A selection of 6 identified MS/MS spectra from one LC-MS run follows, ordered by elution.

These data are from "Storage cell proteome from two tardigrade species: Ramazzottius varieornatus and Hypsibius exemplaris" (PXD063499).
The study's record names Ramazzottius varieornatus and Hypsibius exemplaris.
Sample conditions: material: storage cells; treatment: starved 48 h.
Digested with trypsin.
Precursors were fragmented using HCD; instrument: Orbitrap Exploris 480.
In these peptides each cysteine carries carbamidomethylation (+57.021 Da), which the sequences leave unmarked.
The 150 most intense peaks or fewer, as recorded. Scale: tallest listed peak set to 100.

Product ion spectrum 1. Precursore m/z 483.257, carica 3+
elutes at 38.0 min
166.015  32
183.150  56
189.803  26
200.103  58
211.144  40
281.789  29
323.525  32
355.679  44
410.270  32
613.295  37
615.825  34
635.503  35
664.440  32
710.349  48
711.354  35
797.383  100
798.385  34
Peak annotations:
| m/z | ion |
|---|---|
| 613.30 | y5 |
| 710.35 | y6 |
| 355.68 | y6²⁺ |
| 797.38 | y7 |
| 200.10 | b2 |
| 615.83 | y11-H2O²⁺ |
| 183.15 | int(PL-CO) |
| 211.14 | int(PL) |
| 711.35 | y6+i |
| 798.39 | y7+i |
Putative IDs: {"AQQPLLSPEEHAK": "strong"}

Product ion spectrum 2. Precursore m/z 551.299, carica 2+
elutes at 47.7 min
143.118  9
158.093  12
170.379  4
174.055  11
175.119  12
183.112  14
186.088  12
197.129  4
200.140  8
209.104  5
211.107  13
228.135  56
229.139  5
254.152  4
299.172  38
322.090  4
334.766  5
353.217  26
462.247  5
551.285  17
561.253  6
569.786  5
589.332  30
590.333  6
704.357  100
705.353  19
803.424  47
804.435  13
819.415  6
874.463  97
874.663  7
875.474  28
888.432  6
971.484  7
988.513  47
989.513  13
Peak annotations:
| m/z | ion |
|---|---|
| 175.12 | y1 |
| 589.33 | y5 |
| 704.36 | y6 |
| 803.42 | y7 |
| 874.46 | y8 |
| 988.51 | y9 |
| 228.14 | b2 |
| 299.17 | b3 |
| 158.09 | y1-NH3 |
| 971.48 | y9-NH3 |
| 211.11 | b2-NH3 |
| 200.14 | a2 |
| 186.09 | int(NA) |
| 229.14 | b2+i |
| 590.33 | y5+i |
| 875.47 | y8+i |
| 989.51 | y9+i |
Putative IDs: {"INAVDSEVVR": "very strong"}

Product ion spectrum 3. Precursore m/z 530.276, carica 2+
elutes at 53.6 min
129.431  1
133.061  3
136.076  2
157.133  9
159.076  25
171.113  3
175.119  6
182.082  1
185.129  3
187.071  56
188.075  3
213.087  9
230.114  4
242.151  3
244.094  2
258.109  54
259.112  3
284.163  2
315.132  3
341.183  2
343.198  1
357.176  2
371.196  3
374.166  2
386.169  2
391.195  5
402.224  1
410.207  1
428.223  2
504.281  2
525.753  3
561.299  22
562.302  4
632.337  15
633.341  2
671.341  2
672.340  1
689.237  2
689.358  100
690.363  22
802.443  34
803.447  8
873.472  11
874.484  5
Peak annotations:
| m/z | ion |
|---|---|
| 175.12 | y1 |
| 391.20 | y3 |
| 504.28 | y4 |
| 561.30 | y5 |
| 632.34 | y6 |
| 689.36 | y7 |
| 802.44 | y8 |
| 873.47 | y9 |
| 187.07 | b2 |
| 258.11 | b3 |
| 371.20 | b4 |
| 374.17 | y3-NH3 |
| 671.34 | y7-H2O |
| 410.21 | b5-H2O |
| 159.08 | a2 |
| 230.11 | a3 |
| 343.20 | a4 |
| 157.13 | int(AL-CO) |
| 171.11 | int(LG) |
| 185.13 | int(AL) |
| 242.15 | int(ALG) |
| 188.08 | b2+i |
| 259.11 | b3+i |
| 562.30 | y5+i |
| 633.34 | y6+i |
| 672.34 | y7-H2O+i |
| 690.36 | y7+i |
| 803.45 | y8+i |
Putative IDs: {"DAALGAGLSER": "very strong"}

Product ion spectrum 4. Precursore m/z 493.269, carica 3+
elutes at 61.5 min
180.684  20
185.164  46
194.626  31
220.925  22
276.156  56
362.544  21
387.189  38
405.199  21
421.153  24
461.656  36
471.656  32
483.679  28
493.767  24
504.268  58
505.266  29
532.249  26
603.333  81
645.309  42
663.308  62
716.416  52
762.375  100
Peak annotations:
| m/z | ion |
|---|---|
| 276.16 | y2 |
| 405.20 | y3 |
| 504.27 | y4 |
| 603.33 | y5 |
| 716.42 | y6 |
| 663.31 | b7 |
| 762.38 | b8 |
| 387.19 | y3-H2O |
| 645.31 | b7-H2O |
Putative IDs: {"KFGDAGSVIVVEEK": "strong"}

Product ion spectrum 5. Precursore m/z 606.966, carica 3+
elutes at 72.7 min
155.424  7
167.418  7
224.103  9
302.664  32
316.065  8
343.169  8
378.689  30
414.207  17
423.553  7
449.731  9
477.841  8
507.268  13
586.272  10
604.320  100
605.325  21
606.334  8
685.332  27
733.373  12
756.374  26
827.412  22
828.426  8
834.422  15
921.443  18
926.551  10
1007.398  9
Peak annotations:
| m/z | ion |
|---|---|
| 507.27 | y5 |
| 604.32 | y6 |
| 302.66 | y6²⁺ |
| 733.37 | y7 |
| 834.42 | y8 |
| 921.44 | y9 |
| 586.27 | b5 |
| 685.33 | b6 |
| 756.37 | b7 |
| 827.41 | b8 |
| 605.33 | y6+i |
Putative IDs: {"M[+15.9949]PNINVAAASTEPGGAFR": "very strong"}

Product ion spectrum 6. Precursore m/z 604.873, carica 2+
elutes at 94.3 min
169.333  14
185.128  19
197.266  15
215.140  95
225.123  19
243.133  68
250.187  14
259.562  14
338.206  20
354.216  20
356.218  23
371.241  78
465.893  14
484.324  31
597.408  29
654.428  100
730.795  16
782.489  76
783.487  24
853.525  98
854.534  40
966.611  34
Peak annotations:
| m/z | ion |
|---|---|
| 371.24 | y3 |
| 484.32 | y4 |
| 597.41 | y5 |
| 654.43 | y6 |
| 782.49 | y7 |
| 853.53 | y8 |
| 966.61 | y9 |
| 243.13 | b2 |
| 356.22 | b3 |
| 354.22 | y3-NH3 |
| 225.12 | b2-H2O |
| 338.21 | b3-H2O |
| 215.14 | a2 |
| 185.13 | int(LA) |
| 783.49 | y7+i |
| 854.53 | y8+i |
Putative IDs: {"ELLAQGLLPVR": "very strong"}